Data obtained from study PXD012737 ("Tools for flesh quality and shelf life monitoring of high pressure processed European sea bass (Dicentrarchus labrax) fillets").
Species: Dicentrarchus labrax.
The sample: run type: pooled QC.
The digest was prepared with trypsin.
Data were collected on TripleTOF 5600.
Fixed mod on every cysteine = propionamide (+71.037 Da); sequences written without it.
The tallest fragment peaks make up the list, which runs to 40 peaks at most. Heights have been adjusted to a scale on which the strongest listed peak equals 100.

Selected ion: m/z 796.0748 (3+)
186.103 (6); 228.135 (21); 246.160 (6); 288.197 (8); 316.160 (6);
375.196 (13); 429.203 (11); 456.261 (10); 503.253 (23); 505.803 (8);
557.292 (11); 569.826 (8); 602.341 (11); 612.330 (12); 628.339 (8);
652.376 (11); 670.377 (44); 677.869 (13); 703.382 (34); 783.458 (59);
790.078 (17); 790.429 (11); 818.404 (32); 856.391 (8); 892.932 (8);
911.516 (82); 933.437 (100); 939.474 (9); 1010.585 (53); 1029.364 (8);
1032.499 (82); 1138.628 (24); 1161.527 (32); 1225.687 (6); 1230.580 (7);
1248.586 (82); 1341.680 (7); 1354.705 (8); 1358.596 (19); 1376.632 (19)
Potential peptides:
1) KLEADLIQVQSEVDDTVQEAR, 99%
Chemical formula: C100H168N28O39
Neutral mass: 2385.203 Da
Order taken from the database: K1-D5, A20-R21
Marked peaks: 228.135 = int(QV) | 246.160 = y2 | 375.196 = y3 | 456.261 = b8^2 | 503.253 = y4 | 505.803 = b9^2 | 557.292 = b5 | 569.826 = b10^2 | 652.376 = b6-H2O | 670.377 = b6 | 677.869 = b12^2 | 703.382 = y6 | 783.458 = b7 | 790.078 = p-H2O^3 | 818.404 = y7 | 892.932 = b16^2 | 911.516 = b8 | 933.437 = y8 | 1010.585 = b9 | 1032.499 = y9 | 1138.628 = b10 | 1161.527 = y10 | 1225.687 = b11 | 1230.580 = y11-H2O | 1248.586 = y11 | 1354.705 = b12 | 1358.596 = y12-H2O | 1376.632 = y12